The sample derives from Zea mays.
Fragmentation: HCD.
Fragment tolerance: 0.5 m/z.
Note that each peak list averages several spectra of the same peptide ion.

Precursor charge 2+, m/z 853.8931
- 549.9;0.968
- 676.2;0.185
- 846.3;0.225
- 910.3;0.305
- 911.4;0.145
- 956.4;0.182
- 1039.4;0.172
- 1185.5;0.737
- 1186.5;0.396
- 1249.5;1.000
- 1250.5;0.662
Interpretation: TDLQPLEGLSEDDM[Oxidation]K, weak
Peak identities:
910.3 → y8
1039.4 → y9
1249.5 → y11
911.4 → y8 13C
1250.5 → y11 13C